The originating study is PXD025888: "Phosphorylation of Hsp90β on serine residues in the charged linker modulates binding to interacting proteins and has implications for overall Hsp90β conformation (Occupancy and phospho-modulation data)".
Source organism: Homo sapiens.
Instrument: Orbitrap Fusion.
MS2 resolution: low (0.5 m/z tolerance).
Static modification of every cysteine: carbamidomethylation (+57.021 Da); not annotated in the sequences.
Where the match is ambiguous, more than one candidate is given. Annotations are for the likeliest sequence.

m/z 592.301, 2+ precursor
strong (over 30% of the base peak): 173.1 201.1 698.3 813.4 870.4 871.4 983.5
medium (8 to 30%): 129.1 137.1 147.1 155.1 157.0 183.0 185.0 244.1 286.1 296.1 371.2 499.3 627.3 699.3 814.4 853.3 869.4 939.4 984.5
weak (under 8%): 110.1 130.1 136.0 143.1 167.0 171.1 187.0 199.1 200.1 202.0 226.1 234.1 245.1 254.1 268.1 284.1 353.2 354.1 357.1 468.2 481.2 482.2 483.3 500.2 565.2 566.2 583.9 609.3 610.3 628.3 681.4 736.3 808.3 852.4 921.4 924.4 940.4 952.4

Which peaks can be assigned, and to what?
y1 +R[+10.0083] 185.0, y2 +V 284.1, y4 +QS 499.3, y5 +Q 627.3, y6 +A 698.3, y7 +D 813.4, y8 +G 870.4, y9 +L 983.5, b2 +EA 201.1, y1-H2O 167.0, y4-H2O 481.2, y4-NH3 482.2, y5-H2O 609.3, y5-NH3 610.3, y6-NH3 681.4, y8-H2O 852.4, y8-NH3 853.3, b2-H2O 183.0, b3-H2O 296.1, b5-H2O 468.2, a2 173.1, a3 286.1, y3 or b4 371.2, y4 M+1 500.2, y5 M+1 628.3, y6 M+1 699.3, y7 M+1 814.4, y8 M+1 871.4, y9 M+1 984.5

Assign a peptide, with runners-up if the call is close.
EALGDAQQSVR[+10.0083], probability 0.99

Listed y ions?
y1, y2, y4, y5, y6, y7, y8 and y9.

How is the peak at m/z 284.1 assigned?
The peak at m/z 284.1 is y2: the last 2 residues (VR), charge 1+.

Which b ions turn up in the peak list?
b2.